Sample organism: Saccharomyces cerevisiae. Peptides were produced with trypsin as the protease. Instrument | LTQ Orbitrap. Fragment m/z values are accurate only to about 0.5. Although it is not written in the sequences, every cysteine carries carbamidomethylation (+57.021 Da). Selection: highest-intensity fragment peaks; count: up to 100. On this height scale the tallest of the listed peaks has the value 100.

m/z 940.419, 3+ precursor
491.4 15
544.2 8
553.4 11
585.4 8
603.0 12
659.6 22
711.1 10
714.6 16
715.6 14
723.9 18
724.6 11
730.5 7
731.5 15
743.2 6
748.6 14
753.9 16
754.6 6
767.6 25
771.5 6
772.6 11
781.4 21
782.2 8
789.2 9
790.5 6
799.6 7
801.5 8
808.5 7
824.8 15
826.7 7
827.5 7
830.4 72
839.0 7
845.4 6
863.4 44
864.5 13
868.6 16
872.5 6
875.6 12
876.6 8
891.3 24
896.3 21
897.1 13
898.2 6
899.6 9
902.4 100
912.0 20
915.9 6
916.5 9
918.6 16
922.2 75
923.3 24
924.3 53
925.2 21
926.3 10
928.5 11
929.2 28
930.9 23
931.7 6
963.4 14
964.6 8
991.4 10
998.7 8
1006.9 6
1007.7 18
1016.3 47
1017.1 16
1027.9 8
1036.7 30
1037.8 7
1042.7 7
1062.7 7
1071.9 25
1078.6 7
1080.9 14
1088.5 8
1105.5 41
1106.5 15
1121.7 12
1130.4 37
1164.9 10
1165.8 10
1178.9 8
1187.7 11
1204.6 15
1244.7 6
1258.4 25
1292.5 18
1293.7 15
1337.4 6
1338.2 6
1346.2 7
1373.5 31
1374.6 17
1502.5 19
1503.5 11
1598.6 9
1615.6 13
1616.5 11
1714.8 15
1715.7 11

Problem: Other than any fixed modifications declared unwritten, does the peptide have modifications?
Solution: No, there is none to report.

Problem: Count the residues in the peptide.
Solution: A total of 25 residues.

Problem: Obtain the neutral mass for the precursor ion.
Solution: With 1.00728 as the proton mass, (m/z − 1.00728) × 3 = 2818.235 Da.

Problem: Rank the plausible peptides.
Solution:
1) DTDNDVEPTRDDEIVNKDQEGEASK, 0.99

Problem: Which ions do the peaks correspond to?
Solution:
y24 3+	902.4
y18 2+	1016.3
y8	863.4
y10	1105.5
y20 2+	1130.4
b12	1373.5
b18 2+	1036.7
b11 or b22 2+	1258.4
y12 2+	659.6
y14 2+	781.4
b13	1502.5
y13 2+	723.9
b12 13C	1374.6
y10 13C	1106.5
y11	1204.6
b15	1714.8
y8 13C	864.5
b14	1615.6
y10 2+	553.4
b15 13C	1715.7
b14 13C	1616.5
b13 13C	1503.5
y21 2+	1187.7
y9	991.4
b20 2+	1164.9
b7	789.2
b14 2+	808.5
y8-H2O	845.4
y22 2+	1244.7

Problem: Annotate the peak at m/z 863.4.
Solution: m/z: 863.4 | Ion: y8 | Description: the last 8 residues (DQEGEASK), charge 1+

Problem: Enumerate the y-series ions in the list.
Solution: y8, y9, y10, y11, y12, y13, y14, y18, y20, y21, y22 and y24.

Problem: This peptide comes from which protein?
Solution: Lon protease homolog, mitochondrial (PIM1, P36775), residues 119 to 143.